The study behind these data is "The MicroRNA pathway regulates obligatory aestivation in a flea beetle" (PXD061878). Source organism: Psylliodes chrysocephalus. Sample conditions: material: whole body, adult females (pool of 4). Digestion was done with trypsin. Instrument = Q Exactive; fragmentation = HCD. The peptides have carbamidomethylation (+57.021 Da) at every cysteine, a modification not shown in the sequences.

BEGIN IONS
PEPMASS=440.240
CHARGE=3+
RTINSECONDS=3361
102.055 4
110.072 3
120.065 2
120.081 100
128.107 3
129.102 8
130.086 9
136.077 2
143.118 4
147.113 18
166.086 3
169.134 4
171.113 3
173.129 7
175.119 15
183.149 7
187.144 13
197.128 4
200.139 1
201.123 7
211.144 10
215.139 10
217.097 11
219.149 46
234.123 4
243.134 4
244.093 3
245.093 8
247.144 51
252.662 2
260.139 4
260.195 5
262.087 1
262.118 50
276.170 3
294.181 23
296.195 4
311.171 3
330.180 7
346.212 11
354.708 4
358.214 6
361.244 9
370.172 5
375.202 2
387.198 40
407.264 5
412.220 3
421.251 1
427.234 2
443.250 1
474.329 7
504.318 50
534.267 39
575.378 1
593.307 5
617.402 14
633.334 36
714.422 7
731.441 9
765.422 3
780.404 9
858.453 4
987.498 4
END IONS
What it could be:
1. VTIEEDGTITIK 90%
Modifications: none
Formula: C57H99N13O22
Intensity explained: 12%
Bonds covered: 7 of 11
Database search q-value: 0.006
Taxon: Psylliodes chrysocephalus
Measured neutral mass: 1317.698 Da
Matched peaks: 147.113 [y1] | 361.244 [y3] | 130.086 [y1-NH3] | 129.102 [y1-H2O] | 474.329 [y4] | 173.129 [a2] | 201.123 [b2] | 260.195 [y2] | 987.498 [y9-H2O] | 296.195 [b3-H2O] | 102.055 [E immonium] | 858.453 [y8-H2O] | 443.250 [b4] | 575.378 [y5]